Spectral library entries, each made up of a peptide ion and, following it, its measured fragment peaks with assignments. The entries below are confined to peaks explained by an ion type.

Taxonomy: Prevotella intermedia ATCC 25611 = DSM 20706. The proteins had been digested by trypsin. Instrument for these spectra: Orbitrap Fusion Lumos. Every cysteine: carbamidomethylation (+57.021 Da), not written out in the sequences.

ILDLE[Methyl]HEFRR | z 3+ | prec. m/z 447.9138
```text
(110.071,20) immonium H
(112.086,7) immonium R-NH3
(120.080,10) immonium F
(175.118,36) y1
(199.180,39) a2
(201.122,16) internal-LD-CO
(227.174,8) b2
(229.118,8) internal-LD
(342.201,5) b3
(364.184,12) y5-NH3(2+)
(372.698,18) y5(2+)
(435.221,6) y6-H2O(2+)
(444.228,10) y6(2+)
(461.261,7) y3-NH3
(478.289,5) y3
(492.256,8) y7-NH3(2+)
(500.769,89) y7(2+)
(549.770,21) y8-NH3(2+)
(558.282,100) y8(2+)
(590.304,9) y4-NH3
(606.312,15) y9-NH3(2+)
(614.824,93) y9(2+)
(727.361,12) y5-NH3
(744.393,5) y5
(870.417,6) y6-NH3
```
Assignment confidence: highly likely, 90%

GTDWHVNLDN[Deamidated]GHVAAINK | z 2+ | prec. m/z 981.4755
```text
(110.071,100) immonium H
(129.102,63) y1-H2O
(147.112,30) y1
(159.092,42) immonium W
(237.134,21) internal-HV
(261.156,68) y2
(374.239,28) y3
(442.231,52) internal-VNLD
(445.277,25) y4
(569.248,64) a5
(597.242,58) b5
(674.291,38) b12(2+)
(696.310,41) b6
(759.342,29) b14(2+)
(809.464,20) y8
(924.489,32) y9
(1038.457,26) b9
(1266.636,39) y12
(1347.559,29) b12
```
Assignment confidence: almost certain, 99%

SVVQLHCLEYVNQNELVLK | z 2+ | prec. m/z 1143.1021
```text
(110.071,60) immonium H
(129.102,98) y1-H2O
(130.086,30) y1-NH3
(136.075,44) immonium Y
(147.113,67) y1
(159.113,27) a2
(187.107,68) b2
(228.134,69) internal-VQ
(243.109,41) internal-NQ
(244.093,32) internal-NE
(260.197,83) y2
(286.176,38) b3
(298.097,24) internal-HC
(357.153,25) internal-NQN
(357.177,38) internal-NEL
(359.265,28) y3
(414.235,58) b4
(486.195,59) internal-NQNE
(527.318,31) b5
(636.384,38) a6
(664.378,53) b6
(785.889,29) b13(2+)
(824.408,47) b7
(937.494,46) b8
(957.533,35) y8
(1066.533,100) b9
(1229.600,99) b10
(1328.670,85) b11
(1442.703,29) b12
(1461.791,26) y12
(1758.882,24) y14
(1759.898,29) y14 isotope
```
Assignment confidence: almost certain, 99%